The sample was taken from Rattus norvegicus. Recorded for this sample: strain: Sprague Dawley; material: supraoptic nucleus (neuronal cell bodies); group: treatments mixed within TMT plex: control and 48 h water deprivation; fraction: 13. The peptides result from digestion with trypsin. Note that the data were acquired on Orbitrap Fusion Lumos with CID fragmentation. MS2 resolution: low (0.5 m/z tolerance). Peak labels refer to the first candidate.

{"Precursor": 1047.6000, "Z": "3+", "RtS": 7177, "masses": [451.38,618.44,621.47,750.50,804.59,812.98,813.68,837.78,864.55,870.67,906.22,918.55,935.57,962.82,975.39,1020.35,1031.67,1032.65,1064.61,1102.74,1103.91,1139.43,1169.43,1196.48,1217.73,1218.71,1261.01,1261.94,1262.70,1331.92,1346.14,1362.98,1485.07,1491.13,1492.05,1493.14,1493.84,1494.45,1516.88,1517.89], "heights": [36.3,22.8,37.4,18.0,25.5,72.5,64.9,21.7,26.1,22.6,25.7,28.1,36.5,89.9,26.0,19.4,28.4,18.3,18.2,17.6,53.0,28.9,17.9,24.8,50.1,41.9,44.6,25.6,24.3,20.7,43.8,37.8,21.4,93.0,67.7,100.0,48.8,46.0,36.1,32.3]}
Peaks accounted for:
451.38,y1
621.47,y3
750.50,y4
864.55,y5
935.57,y6
1064.61,y7
812.98,y9^2
870.67,y10^2
906.22,y11^2
962.82,y12^2
1020.35,y13^2
1169.43,y16^2
618.44,b3
804.59,b4
918.55,b5
1031.67,b6
1102.74,b7
1217.73,b8
1516.88,b11
975.39,b12^2
1103.91,b14^2
1139.43,b15^2
1196.48,b16^2
1261.01,b17^2
1346.14,b19^2
1032.65,b6 iso1
1218.71,b8 iso1
1517.89,b11 iso1
Best hit: [TMTpro]-LSIWNIADIADK[TMTpro]QEANEGLK[TMTpro]
Assignment confidence: 99%
Could also be: none
Modified residues: a TMTpro tag on the N-terminus, a TMTpro tag on K12 and a TMTpro tag on K20; Molecular formula: C122[13C]21H233N29[15N]6O42; Monoisotopic mass: 3139.7699 Da; Mass error: +2.6 ppm; Explained intensity: 62%; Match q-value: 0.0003; From protein: WD repeat-containing protein 7 (Wdr7, Q9ERH3); Position in protein: 353-372; Species: Rattus norvegicus; Precursor neutral mass: 3139.778 Da; Order taken from the database: L1-I3, G18-L19